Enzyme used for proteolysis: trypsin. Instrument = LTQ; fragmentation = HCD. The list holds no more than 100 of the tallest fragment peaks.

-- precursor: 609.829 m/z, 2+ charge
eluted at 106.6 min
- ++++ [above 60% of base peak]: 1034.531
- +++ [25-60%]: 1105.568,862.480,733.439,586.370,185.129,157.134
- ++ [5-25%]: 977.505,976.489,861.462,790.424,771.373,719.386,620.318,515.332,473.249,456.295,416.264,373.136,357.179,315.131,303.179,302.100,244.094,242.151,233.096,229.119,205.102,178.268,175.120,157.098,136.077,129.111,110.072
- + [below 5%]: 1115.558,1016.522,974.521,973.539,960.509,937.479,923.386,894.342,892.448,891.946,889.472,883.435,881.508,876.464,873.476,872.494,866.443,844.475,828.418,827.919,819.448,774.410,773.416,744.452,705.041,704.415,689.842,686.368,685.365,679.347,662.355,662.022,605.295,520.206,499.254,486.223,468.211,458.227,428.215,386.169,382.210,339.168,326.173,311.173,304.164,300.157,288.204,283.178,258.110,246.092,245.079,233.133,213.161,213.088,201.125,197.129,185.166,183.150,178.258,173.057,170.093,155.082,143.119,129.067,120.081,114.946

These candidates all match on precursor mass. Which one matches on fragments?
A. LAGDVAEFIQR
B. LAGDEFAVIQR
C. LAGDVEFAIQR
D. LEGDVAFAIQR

The answer is B. Matched b and y ions: 11 for A, 14 for B, 11 for C and 5 for D.

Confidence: 0.99
Assigned peaks: 175.120 y1, 303.179 y2, 416.264 y3, 515.332 y4, 586.370 y5, 733.439 y6, 862.480 y7, 977.505 y8, 1034.531 y9, 1105.568 y10, 185.129 b2, 242.151 b3, 357.179 b4, 486.223 b5, 844.475 y7-H2O, 1016.522 y9-H2O, 339.168 b4-H2O, 468.211 b5-H2O, 157.134 a2, 458.227 a5, 129.067 internal AG, 173.057 internal GD, 185.166 internal VI-CO, 213.161 internal VI, 244.094 internal AGD, 245.079 internal DE, 302.100 internal GDE, 373.136 internal AGDE, 120.081 imm. F